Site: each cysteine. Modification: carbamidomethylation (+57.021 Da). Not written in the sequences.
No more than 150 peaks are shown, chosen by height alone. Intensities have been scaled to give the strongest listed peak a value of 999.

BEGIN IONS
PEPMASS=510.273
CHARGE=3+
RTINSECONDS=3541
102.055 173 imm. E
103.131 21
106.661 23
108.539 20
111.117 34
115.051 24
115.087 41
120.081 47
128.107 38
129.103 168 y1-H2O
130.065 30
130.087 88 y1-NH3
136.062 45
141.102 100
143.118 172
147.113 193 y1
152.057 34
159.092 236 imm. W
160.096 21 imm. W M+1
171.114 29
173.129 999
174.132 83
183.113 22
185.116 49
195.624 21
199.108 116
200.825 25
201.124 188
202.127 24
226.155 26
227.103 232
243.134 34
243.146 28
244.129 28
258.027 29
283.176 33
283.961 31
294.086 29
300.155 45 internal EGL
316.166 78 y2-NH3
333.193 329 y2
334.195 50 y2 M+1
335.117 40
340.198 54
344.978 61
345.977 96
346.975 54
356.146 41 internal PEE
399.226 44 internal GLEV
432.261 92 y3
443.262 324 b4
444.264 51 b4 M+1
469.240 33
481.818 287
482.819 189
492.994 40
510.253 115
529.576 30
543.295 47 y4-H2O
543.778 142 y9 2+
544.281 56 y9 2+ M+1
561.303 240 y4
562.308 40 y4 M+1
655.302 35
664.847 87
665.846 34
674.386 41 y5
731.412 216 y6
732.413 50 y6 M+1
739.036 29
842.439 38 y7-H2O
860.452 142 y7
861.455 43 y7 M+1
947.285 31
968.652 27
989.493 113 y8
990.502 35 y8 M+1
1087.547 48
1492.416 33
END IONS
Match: NSLKPEEGLEVWK
Probability: 0.99
Molecular formula: C69H109N17O22
Calculated mass: 1527.7933 Da
Share of listed intensity explained: 44%
Protein: Transcriptional regulator QRICH1 (QRICH1, Q2TAL8)
Precursor neutral mass: 1527.797 Da

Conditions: Biological source: Homo sapiens. Conditions of this sample: material: cells; method: Q Exactive LC-MS/MS. Fragmentation type: HCD.